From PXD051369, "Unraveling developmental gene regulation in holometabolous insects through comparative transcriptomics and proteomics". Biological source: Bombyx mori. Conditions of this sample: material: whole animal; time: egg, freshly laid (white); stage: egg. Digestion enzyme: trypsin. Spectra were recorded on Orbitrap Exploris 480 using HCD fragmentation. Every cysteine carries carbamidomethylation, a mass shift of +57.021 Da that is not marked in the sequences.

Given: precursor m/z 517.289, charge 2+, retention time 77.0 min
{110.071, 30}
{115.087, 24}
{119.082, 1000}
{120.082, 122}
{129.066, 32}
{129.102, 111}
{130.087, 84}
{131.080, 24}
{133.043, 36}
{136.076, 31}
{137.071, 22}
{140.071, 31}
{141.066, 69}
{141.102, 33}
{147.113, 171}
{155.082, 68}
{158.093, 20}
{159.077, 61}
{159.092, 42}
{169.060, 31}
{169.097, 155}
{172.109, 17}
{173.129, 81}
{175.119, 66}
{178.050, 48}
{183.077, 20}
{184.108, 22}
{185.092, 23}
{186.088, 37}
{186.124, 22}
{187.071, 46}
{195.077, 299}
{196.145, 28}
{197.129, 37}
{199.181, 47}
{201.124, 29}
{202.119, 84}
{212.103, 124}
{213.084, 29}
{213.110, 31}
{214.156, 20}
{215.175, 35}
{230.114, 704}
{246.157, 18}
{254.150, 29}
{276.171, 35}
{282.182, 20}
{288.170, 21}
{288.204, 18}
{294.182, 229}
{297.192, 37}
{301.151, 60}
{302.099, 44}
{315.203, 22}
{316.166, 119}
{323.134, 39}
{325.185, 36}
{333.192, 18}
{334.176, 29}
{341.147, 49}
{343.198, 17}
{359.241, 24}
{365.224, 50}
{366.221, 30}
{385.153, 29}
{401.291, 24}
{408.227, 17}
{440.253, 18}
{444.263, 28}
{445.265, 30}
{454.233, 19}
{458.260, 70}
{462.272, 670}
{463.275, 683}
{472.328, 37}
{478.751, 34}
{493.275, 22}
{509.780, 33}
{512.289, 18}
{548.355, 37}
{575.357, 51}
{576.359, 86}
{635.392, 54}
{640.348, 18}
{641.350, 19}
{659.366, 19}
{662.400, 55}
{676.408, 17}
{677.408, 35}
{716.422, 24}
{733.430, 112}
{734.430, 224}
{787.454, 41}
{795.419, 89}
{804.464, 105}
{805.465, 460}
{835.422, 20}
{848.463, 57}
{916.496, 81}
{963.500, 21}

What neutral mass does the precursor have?
The value is 1032.563 Da, the product of (m/z − 1.00728) and 2.

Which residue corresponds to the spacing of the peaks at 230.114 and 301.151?
With a residue mass of 71.037, alanine (A) matches the gap of 71.037.

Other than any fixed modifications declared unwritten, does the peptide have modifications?
No, none to report.

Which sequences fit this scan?
  TQAGTLPAFK: 99%

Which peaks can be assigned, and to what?
- 120.08: imm F
- 129.10: y1-H2O+
- 130.09: y1-NH3+
- 147.11: y1+
- 202.12: a2+
- 212.10: b2-H2O+
- 230.11: b2+
- 276.17: y2-H2O+
- 282.18: int LPA
- 294.18: y2+
- 301.15: b3+
- 316.17: int PAF
- 341.15: b4-NH3+
- 343.20: int AGTL
- 444.26: y4-H2O+
- 462.27: y4+
- 575.36: y5+
- 676.41: y6+
- 733.43: y7+
- 804.46: y8+

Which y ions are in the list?
y1, y2, y4, y5, y6, y7 and y8.